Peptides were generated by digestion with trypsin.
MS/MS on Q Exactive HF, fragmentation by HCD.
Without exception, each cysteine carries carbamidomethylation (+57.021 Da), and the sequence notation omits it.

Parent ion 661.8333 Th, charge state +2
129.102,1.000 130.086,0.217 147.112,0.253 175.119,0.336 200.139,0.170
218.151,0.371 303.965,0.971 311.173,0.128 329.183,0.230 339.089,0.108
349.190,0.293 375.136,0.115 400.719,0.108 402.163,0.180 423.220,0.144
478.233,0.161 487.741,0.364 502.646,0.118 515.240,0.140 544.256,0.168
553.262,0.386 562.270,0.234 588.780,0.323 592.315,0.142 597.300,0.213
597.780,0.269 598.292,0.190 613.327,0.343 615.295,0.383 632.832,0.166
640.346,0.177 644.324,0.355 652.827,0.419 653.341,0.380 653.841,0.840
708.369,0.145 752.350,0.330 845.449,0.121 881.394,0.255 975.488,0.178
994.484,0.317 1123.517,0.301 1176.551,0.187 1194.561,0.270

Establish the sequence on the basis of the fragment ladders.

The precursor ion at m/z 661.8333 carries charge 2+, so its neutral mass is 1321.652 Da.

y ladder, read from the C-terminal end, beginning with water plus a proton (19.018):
y1 147.112: +128.094 = K
y2 218.151: +71.039 = A
y3 349.190: +131.039 = M
y4 478.233: +129.043 = E
y5 615.295: +137.062 = H
y6 752.350: +137.055 = H
y7 881.394: +129.044 = E
y8 994.484: +113.090 = L/I
y9 1123.517: +129.033 = E
y10 1194.561: +71.044 = A
Step from the final y ion to the whole peptide (MH+): 128.10 = K

Reading from the N-terminal end, the b series starts at a proton (1.007):
b2 200.139: +199.132 = a gap consistent with A + K
b3 329.183: +129.044 = E
b? 708.369: +379.186 = unidentified residues
b? 1176.551: +468.182 = unidentified residues
Subtract the last b ion from the whole peptide (MH+, less water): 128.10 = K

Assigned peptide KAEIEHHEMAK, theoretical mass 1321.645 Da. The ladders do not distinguish L from I.

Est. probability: 0.99
Peak assignments: {"129.10": "y1-H2O", "130.09": "y1-NH3", "147.11": "y1", "200.14": "b2", "218.15": "y2", "311.17": "b3-H2O", "329.18": "b3", "349.19": "y3", "423.22": "b7++", "478.23": "y4", "487.74": "b8++", "544.26": "b9-H2O++", "553.26": "b9++", "562.27": "y9++", "588.78": "b10++", "597.78": "y10++", "615.30": "y5", "652.83": "prec-H2O++", "708.37": "b6", "752.35": "y6", "881.39": "y7", "994.48": "y8", "1123.52": "y9", "1176.55": "b10", "1194.56": "y10"}